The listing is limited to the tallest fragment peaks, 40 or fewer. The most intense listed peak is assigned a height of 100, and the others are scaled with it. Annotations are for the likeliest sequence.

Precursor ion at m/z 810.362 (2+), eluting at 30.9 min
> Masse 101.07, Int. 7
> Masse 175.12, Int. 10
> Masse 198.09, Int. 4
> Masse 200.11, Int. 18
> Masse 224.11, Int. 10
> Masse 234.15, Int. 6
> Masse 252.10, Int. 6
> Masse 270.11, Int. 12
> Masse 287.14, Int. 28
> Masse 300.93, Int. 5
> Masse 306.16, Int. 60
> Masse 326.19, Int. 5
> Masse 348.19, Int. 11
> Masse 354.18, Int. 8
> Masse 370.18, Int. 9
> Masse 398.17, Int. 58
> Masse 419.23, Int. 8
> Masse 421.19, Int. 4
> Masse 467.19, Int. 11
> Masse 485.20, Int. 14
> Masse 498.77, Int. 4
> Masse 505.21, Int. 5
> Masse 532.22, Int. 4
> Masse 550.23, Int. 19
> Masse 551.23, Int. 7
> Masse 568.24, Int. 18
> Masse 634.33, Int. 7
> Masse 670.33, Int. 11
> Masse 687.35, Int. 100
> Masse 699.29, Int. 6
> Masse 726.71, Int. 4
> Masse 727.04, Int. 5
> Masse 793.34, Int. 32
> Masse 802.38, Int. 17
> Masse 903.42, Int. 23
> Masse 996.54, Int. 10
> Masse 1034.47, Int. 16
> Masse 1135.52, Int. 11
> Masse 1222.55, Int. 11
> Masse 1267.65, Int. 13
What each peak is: 234.15 is y2 +SK; 348.19 is y3 +N; 419.23 is y4 +A; 687.35 is y7 +PGN; 802.38 is y8 +D; 903.42 is y9 +T; 1034.47 is y10 +M; 1135.52 is y11 +T; 1222.55 is y12 +S; 270.11 is b3 +[-17.0265]-QSA; 398.17 is b4 +Q; 485.20 is b5 +S; 670.33 is y7-17; 252.10 is b3-18; 467.19 is b5-18; 568.24 is b6-18; 699.29 is b7-18; 370.18 is a4; 200.11 is AQ internal; 287.14 is SAQ internal; 101.07 is Q immonium
Best match: [-17.0265]-QSAQSTMTDPGNANSK
Assignment confidence: 99%
PTMs: cyclisation to pyroglutamate on the N-terminus
Chemical formula: C63H102N20O28S
Theoretical neutral mass: 1618.6893 Da
Explained intensity: 65%
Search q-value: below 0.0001
Precursor neutral mass: 1618.709 Da
Order not fixed by the main ion series: Q1-A3, P10-N12, S15-K16

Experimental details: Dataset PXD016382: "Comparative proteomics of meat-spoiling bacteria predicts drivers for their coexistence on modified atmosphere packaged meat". Sample details: material: bacterial cells; medium: meat simulation medium; time: exponential growth phase. Digestion of the proteins employed trypsin. Measured on Q Exactive HF-X (HCD).